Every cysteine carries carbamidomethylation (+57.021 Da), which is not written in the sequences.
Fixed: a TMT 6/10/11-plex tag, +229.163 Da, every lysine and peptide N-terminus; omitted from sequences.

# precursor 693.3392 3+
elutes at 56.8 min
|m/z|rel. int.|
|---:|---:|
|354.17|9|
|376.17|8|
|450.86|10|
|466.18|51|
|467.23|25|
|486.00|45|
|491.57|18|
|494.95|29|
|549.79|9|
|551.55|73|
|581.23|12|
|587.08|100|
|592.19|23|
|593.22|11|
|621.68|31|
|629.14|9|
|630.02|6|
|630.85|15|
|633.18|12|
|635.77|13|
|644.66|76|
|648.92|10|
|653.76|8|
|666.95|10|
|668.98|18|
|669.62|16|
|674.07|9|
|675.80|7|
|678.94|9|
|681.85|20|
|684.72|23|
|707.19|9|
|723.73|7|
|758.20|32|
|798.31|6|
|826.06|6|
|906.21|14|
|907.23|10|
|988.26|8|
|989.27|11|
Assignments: 466.18 [y4], 633.18 [y5], 906.21 [y8], 581.23 [y11²⁺], 988.26 [b7], 551.55 [b8²⁺], 587.08 [b9²⁺], 723.73 [b12²⁺], 592.19 [y6-H3PO4], 758.20 [b13-H3PO4²⁺], 593.22 [y6-H3PO4+i], 907.23 [y8+i]
Proposed sequence: QTEEVTALASEGS(+79.97)PPPR
How sure: 0.90
Mods: phosphorylation on S13; Elemental formula: C82[13C]4H142N22[15N]O34P; Precursor error: +1.3 ppm; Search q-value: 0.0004; Source protein: Nuclear exosome regulator NRDE2 (Nrde2, Q80XC6); Residues: 42-58; Taxon: Mus musculus

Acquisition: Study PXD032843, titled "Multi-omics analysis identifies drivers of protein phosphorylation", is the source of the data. The material is from Mus musculus. Experimental condition: strain: Collaborative Cross strains (mixed in multiplex); material: liver; treatment: fasted 6 hours; extract: Fe-NTA phosphopeptide enrichment; multiplexed samples: male and female mice of 58 Collaborative Cross strains plus pooled reference. Digestion: trypsin. These are CID spectra. Low-resolution MS/MS; allow 0.5 m/z on fragment masses.